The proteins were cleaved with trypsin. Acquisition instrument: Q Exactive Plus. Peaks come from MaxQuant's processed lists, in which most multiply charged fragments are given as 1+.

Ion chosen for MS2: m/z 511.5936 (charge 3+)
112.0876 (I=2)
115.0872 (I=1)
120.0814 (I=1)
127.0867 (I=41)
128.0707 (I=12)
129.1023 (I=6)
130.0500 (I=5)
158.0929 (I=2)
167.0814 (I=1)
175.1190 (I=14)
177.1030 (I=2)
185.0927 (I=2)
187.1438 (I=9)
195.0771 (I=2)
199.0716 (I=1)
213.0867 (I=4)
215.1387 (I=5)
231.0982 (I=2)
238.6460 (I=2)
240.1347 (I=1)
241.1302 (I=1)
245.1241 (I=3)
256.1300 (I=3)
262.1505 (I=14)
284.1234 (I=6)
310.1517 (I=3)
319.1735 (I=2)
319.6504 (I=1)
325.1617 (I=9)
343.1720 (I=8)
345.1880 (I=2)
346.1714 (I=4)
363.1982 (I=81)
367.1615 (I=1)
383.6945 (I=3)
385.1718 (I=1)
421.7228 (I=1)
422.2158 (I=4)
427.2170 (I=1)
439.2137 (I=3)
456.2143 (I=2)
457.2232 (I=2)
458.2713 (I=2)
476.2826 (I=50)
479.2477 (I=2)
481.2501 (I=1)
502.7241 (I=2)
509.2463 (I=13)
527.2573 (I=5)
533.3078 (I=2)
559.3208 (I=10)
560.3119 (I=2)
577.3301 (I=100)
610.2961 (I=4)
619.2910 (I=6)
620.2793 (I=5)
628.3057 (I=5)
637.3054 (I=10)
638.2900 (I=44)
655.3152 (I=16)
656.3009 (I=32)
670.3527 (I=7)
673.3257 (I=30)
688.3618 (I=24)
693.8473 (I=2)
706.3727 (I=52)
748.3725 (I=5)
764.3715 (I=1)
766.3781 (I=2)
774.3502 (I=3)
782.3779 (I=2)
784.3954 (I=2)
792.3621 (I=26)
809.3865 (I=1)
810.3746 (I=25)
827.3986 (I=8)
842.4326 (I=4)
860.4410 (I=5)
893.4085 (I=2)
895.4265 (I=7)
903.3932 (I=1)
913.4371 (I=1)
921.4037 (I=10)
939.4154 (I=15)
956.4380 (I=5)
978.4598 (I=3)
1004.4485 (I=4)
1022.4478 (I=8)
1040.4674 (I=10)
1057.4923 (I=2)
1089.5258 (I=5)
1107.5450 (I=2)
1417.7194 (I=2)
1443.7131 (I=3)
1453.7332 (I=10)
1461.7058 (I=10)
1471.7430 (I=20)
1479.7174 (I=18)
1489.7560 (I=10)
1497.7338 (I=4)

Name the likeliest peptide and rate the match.
EGRPSEK(carb)ETLTSR
Certainty: 90%

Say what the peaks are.
y1 (175.1190) | y2 (262.1505) | y3 (363.1982) | y4 (476.2826) | y4²⁺ (238.6460) | y5 (577.3301) | y6 (706.3727) | b3 (343.1720) | b5 (527.2573) | b6 (656.3009) | b7 (827.3986) | b8 (956.4380) | b9 (1057.4923) | y1-NH3 (158.0929) | y2-NH3 (245.1241) | y3-H2O (345.1880) | y3-NH3 (346.1714) | y4-H2O (458.2713) | y5-H2O (559.3208) | y6-H2O (688.3618) | y7-NH3 (860.4410) | y12-NH3²⁺ (693.8473) | b3-H2O (325.1617) | b4-H2O (422.2158) | b5-H2O (509.2463) | b6-H2O (638.2900) | b6-H2O²⁺ (319.6504) | b7-H2O (809.3865) | b7-NH3 (810.3746) | b8-NH3 (939.4154) | b9-NH3 (1040.4674) | a6 (628.3057) | internal PS-H2O (167.0814) | internal PS (185.0927) | internal TL-CO (187.1438) | internal ET-H2O (213.0867) | internal TL (215.1387) | internal ET (231.0982) | imm. R-NH3 (112.0876)

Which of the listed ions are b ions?
b3, b5, b6, b7, b8 and b9.

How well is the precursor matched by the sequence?
Calculated m/z 511.5936 implies an error of -0.1 ppm.

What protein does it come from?
Polyribonucleotide nucleotidyltransferase (pnp, Q9HV59), residues 80 to 92.

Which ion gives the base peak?
m/z 577.3301 is assigned as y5, that is, the last 5 residues (TLTSR), charge 1+.